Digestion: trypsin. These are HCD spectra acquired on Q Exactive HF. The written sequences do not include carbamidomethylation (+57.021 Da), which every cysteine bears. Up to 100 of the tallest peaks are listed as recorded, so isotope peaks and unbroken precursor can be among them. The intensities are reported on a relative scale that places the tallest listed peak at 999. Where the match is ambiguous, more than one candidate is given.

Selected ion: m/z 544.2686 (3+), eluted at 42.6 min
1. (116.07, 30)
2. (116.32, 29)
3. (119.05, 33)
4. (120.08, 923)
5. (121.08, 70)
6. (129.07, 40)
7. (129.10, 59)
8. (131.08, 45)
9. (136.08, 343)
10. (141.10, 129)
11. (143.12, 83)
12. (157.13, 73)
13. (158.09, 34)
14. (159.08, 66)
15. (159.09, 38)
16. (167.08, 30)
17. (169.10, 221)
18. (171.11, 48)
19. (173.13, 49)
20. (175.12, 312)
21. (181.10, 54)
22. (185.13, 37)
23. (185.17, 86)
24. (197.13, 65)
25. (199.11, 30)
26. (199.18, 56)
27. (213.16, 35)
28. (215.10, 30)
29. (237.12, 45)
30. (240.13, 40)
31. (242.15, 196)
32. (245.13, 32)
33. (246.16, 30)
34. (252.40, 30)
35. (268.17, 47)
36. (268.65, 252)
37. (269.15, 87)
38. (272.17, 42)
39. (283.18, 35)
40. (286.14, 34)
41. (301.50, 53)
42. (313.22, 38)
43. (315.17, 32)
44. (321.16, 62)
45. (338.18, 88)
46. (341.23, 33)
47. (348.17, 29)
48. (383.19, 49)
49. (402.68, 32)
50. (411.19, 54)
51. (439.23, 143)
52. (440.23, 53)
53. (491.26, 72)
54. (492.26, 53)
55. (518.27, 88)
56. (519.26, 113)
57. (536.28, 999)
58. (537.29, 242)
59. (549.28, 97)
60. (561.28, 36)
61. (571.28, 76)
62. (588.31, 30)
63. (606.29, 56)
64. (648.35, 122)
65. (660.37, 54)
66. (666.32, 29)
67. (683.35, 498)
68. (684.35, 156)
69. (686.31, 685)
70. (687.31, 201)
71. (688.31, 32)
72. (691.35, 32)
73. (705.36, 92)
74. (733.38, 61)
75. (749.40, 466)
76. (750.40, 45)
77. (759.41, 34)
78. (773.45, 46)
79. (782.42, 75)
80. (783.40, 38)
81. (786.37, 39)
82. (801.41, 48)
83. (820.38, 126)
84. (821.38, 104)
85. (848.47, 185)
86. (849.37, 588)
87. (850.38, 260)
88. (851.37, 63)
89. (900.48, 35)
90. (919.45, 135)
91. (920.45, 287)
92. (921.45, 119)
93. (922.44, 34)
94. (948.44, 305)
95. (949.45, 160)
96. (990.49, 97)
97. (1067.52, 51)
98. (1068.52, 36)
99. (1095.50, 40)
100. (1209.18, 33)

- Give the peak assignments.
    536.28 y4
  120.08 immonium F
  686.31 b6
  849.37 b7
  683.35 y5
  136.08 immonium Y
  175.12 y1
  948.44 b8
  920.45 a8
  850.38 b7 isotope
  268.65 y4++
  537.29 y4 isotope
  687.31 b6 isotope
  949.45 b8 isotope
  684.35 y5 isotope
  439.23 y3
  921.45 a8 isotope
  519.26 y4-NH3
  821.38 a7
  338.18 y2
  518.27 y4-H2O
  269.15 y4++ isotope
  571.28 b5
  782.42 y6
  157.13 a2
  121.08 immonium F isotope
  851.37 b7 2nd isotope
  321.16 y2-NH3
  181.10 PT-H2O internal
  440.23 y3 isotope
  1067.52 a9
  171.11 PT-CO internal
  1095.50 b9
  185.13 b2
  1068.52 a9 isotope
  286.14 b5++
  158.09 y1-NH3
  341.23 b3
  245.13 FP internal
  688.31 b6 2nd isotope
  199.11 PT internal
  666.32 y5-NH3

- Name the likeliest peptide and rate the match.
  ALRDDDYVFPTYR
Confidence: secure, 99%

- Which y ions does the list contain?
  y1, y2, y3, y4, y5 and y6.

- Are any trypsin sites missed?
  1 skipped, after R3.